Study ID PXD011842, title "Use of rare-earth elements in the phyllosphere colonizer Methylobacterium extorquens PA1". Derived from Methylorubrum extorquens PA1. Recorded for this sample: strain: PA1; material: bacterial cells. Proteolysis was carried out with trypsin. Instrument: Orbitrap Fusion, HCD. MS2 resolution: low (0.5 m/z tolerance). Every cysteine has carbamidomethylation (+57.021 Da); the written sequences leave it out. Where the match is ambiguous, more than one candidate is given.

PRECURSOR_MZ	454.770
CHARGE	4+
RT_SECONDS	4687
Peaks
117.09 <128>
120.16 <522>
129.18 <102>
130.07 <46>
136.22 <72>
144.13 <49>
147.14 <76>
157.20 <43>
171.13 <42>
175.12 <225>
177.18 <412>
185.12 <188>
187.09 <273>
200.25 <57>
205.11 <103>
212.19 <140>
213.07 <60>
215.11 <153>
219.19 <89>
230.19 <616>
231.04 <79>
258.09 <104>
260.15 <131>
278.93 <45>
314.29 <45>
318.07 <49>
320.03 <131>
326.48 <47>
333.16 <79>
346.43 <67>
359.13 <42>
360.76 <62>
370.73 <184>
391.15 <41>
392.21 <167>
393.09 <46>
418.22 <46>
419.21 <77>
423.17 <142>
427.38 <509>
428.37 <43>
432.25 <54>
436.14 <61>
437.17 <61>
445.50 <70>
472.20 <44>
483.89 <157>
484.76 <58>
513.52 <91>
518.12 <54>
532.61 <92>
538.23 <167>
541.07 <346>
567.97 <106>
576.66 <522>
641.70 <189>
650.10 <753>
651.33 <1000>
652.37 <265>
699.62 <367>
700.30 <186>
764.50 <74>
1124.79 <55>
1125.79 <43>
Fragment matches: y1 at 175.12; y4 at 513.52; y6^2+ at 370.73; y7^2+ at 427.38; y8^2+ at 483.89; y9^2+ at 541.07; y10^2+ at 576.66; y11^2+ at 650.10; y12^2+ at 699.62; y14^3+ at 538.23; b2 at 205.11; b3 at 320.03; b4 at 419.21; b5 at 518.12; y1-H2O at 157.20; y5-H2O at 651.33; b2-H2O at 187.09; a2 at 177.18; a4 at 391.15; immonium F at 120.16
Proposed peptide: GFDVVFANILARPLKR
Match confidence: confident, 99%
Modified residues: none | Theoretical neutral mass: 1815.0519 Da | Cleavages seen: 11 of 15 | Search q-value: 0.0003 | Taxon: Methylorubrum extorquens | Neutral mass: 1815.051 Da | Stretches of unproven order: G1-F2, A11-R12, P13-K15